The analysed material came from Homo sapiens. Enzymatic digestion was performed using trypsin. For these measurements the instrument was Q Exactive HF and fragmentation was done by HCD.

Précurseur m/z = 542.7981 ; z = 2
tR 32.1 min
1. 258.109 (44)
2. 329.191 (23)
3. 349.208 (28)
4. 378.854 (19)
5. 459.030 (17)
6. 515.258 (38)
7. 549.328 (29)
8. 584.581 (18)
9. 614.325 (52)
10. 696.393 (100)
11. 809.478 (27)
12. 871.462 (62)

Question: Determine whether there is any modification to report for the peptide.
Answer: Yes. Reportable: lactylation on K6.

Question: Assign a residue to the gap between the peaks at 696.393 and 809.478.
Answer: Measured gap 113.085 versus residue mass 113.084: a match to leucine or isoleucine (L/I).

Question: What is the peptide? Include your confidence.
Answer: {"SSTIFK[+72.0211]TTK": "90%"}

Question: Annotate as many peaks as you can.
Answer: b3-18 = 258.109, y3 = 349.208, y4 = 549.328, y5 = 696.393, y6 = 809.478

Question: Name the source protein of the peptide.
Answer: Nuclear factor of activated T-cells 5 (NFAT5, O94916), residues 618 to 626.

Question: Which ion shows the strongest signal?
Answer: m/z 696.393 is assigned as y5, that is, the last 5 residues (FKTTK), charge 1+.

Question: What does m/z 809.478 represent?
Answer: At m/z 809.478: y6, corresponding to the last 6 residues (IFKTTK), charge 1+.

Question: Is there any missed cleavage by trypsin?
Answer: Zero.